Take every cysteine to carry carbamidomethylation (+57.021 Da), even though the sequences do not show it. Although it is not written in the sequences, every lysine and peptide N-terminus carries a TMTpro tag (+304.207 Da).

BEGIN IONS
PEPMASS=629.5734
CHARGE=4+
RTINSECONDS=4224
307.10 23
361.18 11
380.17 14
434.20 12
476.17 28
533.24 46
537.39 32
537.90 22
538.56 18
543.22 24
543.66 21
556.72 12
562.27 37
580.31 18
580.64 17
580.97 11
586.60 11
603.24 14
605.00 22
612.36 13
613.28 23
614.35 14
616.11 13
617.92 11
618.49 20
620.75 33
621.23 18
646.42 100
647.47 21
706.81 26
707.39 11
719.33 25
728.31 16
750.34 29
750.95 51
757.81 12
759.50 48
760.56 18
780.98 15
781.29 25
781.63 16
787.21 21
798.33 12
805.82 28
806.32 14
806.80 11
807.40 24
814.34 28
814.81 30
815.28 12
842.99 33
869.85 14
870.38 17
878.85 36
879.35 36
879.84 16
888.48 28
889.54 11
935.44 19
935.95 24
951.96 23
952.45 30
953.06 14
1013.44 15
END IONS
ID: EVLLEQSYHVATLDHDADR
How sure: almost certain
Mods: only the fixed ones | Chemical formula: C103[13C]7H172N28[15N]2O37 | Theoretical neutral mass: 2514.2675 Da | Bond coverage: 13 of 18 | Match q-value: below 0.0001 | Protein: Putative esterase/lipase (KY5_2106, A0A291Q6Q8) | Precursor neutral mass: 2514.264 Da | Stretches of unproven order: Y8-H9, A11-L13, A17-R19
Assignments: 361.18 (y3), 476.17 (y4), 613.28 (y5), 728.31 (y6), 1013.44 (y9), 556.72 (y10++), 706.81 (y12++), 750.34 (y13++), 814.34 (y14++), 879.35 (y15++), 935.44 (y16++), 434.20 (b1), 533.24 (b2), 646.42 (b3), 759.50 (b4), 888.48 (b5), 952.45 (b14++), 647.47 (b3 M+1), 760.56 (b4 M+1), 889.54 (b5 M+1)

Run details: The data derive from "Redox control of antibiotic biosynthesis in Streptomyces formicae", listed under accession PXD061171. The sample originates from Streptomyces formicae. Sample conditions: material: whole-cell biomass; medium: SFM agar; time: 5 days growth. Protease for the digest: trypsin. MS2 spectra: CID, acquired on Orbitrap Eclipse. Fragment m/z values are accurate only to about 0.5.